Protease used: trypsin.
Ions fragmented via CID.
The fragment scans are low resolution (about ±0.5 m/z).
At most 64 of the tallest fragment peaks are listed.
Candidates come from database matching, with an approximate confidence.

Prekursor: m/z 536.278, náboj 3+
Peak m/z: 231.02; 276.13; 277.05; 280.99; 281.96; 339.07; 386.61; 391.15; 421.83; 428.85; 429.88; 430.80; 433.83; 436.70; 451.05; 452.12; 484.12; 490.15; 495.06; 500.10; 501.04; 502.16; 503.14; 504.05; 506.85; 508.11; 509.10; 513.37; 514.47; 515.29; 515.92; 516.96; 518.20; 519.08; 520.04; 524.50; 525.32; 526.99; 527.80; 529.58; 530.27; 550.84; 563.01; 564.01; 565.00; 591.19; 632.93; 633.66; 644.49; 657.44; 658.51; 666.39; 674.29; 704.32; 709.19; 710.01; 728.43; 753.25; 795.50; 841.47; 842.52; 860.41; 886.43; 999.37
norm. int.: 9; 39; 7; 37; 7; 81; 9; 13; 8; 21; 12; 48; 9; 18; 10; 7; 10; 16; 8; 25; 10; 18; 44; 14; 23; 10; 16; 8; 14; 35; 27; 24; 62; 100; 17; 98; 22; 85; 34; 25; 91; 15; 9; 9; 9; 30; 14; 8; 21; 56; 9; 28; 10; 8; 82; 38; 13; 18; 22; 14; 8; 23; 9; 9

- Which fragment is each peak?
  276.13 y2, 391.15 y3, 490.15 y4, 591.19 y5, 704.32 y6, 515.92 y8²⁺, 632.93 y10²⁺, 509.10 b8²⁺, 666.39 b11²⁺, 657.44 b11-H2O²⁺, 530.27 parent-H2O³⁺

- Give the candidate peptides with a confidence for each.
  QTIPHYYLTVDTR
Chance of being right: 99%